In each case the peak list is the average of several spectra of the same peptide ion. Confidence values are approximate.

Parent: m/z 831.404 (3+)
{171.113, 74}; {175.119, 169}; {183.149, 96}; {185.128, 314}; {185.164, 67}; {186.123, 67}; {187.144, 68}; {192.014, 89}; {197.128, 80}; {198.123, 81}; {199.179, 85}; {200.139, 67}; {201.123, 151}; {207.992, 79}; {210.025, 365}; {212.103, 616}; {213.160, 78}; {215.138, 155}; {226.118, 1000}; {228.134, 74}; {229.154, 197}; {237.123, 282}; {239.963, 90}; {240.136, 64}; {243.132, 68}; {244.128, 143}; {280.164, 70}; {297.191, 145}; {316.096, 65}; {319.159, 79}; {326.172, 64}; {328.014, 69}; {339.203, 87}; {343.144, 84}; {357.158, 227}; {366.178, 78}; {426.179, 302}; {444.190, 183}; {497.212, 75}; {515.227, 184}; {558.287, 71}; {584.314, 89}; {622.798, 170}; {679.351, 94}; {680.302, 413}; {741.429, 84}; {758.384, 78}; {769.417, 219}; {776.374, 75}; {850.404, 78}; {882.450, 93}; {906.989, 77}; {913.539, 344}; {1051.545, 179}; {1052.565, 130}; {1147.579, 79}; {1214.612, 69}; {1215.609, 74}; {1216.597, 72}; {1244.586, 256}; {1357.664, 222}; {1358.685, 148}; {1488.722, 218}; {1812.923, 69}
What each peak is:
237.123,y2
680.302,y6
185.128,b2
558.287,b11(2+)
1244.586,b12
622.798,b12(2+)
1357.664,b13
679.351,b13(2+)
1488.722,b14
850.404,b16(2+)
1812.923,b17
776.374,y7-NH3
339.203,b4-H2O
1216.597,a12
226.118,internal AAT-H2O
244.128,internal AAT
343.144,internal MPN
357.158,internal PQM
444.190,internal PQMS
515.227,internal PQMSA
1358.685,b13 13C
Matches:
1) IAATMENAQKGEIMPNIPQMSAF | 0.90
Modifications: none; Elemental formula: C107H174N28O34S3; Intensity explained: 45%; Protein's organism: Escherichia coli; Order taken from the database: I1-A2, A3-G11, P15-N16, P18-S21, A22-F23

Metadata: The sample was taken from Escherichia coli. The experiment used HCD for fragmentation.